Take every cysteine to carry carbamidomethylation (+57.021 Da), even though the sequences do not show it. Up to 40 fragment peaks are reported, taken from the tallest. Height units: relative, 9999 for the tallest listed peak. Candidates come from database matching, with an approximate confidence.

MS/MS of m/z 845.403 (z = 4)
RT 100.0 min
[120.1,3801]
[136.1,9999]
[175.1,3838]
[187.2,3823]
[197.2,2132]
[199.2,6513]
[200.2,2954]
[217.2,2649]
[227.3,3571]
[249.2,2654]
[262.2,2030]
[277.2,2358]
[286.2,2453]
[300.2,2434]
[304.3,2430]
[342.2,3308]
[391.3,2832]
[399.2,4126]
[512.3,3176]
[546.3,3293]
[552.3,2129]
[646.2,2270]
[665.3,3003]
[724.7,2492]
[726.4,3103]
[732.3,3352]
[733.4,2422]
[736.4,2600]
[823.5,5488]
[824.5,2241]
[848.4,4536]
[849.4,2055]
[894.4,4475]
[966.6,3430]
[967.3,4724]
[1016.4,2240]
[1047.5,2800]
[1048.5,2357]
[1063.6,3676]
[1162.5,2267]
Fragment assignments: 120.1 imm. F | 136.1 imm. Y | 175.1 y(1) | 199.2 a(2) | 227.3 b(2) | 286.2 y(2)-H2O | 304.3 y(2) | 342.2 b(3) | 399.2 y(3)-H2O | 512.3 b(5) | 546.3 y(4) | 724.7 b(14) 2+ | 732.3 y(6) | 966.6 y(16) 2+ | 1047.5 y(9) | 1048.5 y(9) isotope | 1162.5 y(10)
ID: ILDAVPAGHDFTPLMTCYLTDSLDADELER
Confidence: 90%
Modified residues: only the fixed ones
Calculated monoisotopic mass: 3377.5796 Da
Bond coverage: 10 of 29
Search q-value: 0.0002
Observed mass: 3377.583 Da

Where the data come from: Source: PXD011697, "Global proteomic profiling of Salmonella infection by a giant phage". Organism(s): Salmonella phage SPN3US. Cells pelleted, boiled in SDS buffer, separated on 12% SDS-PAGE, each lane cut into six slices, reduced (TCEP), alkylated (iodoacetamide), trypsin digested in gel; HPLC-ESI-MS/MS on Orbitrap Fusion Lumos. Sample details: material: cells; medium: M9CA medium with glucose. The proteins had been digested by trypsin. The mass spectrometer was Orbitrap Fusion Lumos. Low-resolution MS/MS; allow 0.5 m/z on fragment masses.